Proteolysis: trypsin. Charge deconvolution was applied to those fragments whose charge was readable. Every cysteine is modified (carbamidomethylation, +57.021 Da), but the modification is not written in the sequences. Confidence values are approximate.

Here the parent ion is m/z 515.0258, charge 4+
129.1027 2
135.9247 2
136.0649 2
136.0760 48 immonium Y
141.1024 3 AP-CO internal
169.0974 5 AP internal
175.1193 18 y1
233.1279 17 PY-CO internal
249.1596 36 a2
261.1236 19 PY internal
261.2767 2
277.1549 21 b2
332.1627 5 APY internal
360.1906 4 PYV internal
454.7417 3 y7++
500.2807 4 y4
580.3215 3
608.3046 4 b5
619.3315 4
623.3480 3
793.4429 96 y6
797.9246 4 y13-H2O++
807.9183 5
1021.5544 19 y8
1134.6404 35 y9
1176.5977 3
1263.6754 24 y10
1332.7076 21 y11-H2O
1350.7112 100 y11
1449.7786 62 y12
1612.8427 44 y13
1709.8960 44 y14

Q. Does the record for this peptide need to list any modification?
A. No modifications to list.

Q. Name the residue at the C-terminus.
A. Residue: arginine (R).

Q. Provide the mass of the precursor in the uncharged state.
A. It is 2056.074 Da, since (m/z − 1.00728) × 4 gives that value.

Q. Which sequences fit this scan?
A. YLAPYVSEIIDHRPIDR (confidence 0.99)

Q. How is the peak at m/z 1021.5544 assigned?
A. That's y8 at m/z 1021.5544, in other words the last 8 residues (IDHRPIDR), charge 1+.

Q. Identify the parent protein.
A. Exopolyphosphatase PRUNE1 (LOC113491632, A0A7E5V895, Trichoplusia ni), residues 136 to 152.

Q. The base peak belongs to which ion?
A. The ion at m/z 1350.7112 is y11, corresponding to the last 11 residues (SEIIDHRPIDR), charge 1+.